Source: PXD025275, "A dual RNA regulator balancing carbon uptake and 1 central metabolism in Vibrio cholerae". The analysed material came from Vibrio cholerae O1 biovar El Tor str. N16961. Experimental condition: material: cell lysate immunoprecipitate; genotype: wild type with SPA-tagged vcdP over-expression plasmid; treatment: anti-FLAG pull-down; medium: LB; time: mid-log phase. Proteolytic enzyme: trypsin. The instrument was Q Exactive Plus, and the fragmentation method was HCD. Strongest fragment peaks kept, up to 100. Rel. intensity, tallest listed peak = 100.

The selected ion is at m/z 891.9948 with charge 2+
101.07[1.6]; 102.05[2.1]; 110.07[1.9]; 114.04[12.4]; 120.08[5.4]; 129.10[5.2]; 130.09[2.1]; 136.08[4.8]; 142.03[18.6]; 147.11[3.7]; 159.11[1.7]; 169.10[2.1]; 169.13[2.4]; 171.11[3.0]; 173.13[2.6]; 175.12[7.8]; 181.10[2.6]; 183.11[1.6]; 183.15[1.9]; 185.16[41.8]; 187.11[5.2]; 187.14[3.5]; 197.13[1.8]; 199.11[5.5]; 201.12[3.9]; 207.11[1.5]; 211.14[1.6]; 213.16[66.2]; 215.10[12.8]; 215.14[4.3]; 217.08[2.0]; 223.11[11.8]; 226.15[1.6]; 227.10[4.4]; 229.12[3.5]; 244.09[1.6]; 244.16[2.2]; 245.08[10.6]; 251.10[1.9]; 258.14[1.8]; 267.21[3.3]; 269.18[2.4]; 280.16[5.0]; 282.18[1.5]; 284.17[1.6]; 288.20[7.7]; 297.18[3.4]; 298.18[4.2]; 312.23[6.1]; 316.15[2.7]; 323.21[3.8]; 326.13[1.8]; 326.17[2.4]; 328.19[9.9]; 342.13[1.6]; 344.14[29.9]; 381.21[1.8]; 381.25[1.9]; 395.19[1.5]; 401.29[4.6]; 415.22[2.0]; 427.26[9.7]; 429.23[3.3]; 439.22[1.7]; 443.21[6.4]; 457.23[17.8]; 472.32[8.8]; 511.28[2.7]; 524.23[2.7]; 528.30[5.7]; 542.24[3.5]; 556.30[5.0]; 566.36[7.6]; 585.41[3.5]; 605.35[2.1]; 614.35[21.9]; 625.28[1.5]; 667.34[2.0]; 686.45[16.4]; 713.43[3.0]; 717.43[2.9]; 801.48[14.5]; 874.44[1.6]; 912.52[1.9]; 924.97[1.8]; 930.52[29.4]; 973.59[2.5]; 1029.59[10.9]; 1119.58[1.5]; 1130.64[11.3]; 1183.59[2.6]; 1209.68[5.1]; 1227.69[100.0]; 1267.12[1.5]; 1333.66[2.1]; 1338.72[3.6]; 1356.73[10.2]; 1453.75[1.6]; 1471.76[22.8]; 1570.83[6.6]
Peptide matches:
- VLVDEPTVEDTIAILR | confident
PTMs: none
Chemical formula: C79H135N19O27
Mass error: -1.4 ppm
Intensity explained: 77%
Bond coverage: 14 of 15
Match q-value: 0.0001
Protein: Chaperone protein ClpB (clpB, Q9KU18)
Residues: 336-351
Species: Vibrio cholerae
Measured neutral mass: 1781.975 Da
Order taken from the database: V1-L2
Interpreted peaks:
Imm-E 102.05
internal PT-28 171.11
internal TV-28 173.13
y1 175.12
internal PT-18 181.10
internal TV-18 183.11
a2 185.16
internal VD-28 187.11
internal TI-28 187.14
internal TI-18 197.13
internal PT 199.11
internal TV 201.12
b2 213.16
internal VD 215.10
internal TI 215.14
internal DT 217.08
internal EP 227.10
internal VE 229.12
internal DE 245.08
internal PTV-18 280.16
y2 288.20
internal PTV 298.18
b3 312.23
internal VDE-18 326.13
internal LVD 328.19
internal DEP 342.13
internal VDE 344.14
y3 401.29
b4 427.26
internal LVDE 457.23
y4 472.32
a5 528.30
internal PTVED 542.24
b5 556.30
y5 585.41
y11^2+ 614.35
y6 686.45
y7 801.48
y8-18 912.52
y8 930.52
y9 1029.59
y10 1130.64
y11-18 1209.68
y11 1227.69
y12-18 1338.72
y12 1356.73
y13-18 1453.75
y13 1471.76
y14 1570.83